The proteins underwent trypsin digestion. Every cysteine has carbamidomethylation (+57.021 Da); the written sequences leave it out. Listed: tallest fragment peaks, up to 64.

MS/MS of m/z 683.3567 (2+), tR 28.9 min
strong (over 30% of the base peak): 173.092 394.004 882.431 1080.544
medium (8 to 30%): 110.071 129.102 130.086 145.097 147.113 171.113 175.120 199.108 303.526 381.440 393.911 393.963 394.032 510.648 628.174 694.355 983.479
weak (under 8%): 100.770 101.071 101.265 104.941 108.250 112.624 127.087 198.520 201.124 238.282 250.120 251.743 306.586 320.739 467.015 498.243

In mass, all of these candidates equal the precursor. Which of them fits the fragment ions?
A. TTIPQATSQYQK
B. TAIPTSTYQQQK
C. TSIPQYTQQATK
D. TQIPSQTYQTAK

B - TAIPTSTYQQQK. The counts of b and y ions that match are 1 for A, 6 for B, 1 for C and 1 for D.

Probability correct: 0.99
Identified fragments:
m/z 101.071: imm(Q)
m/z 129.102: y1-H2O+
m/z 130.086: y1-NH3+
m/z 145.097: a2+
m/z 147.113: y1+
m/z 171.113: internal PT-CO
m/z 173.092: b2+
m/z 199.108: internal PT
m/z 694.355: y5+
m/z 882.431: y7+
m/z 983.479: y8+
m/z 1080.544: y9+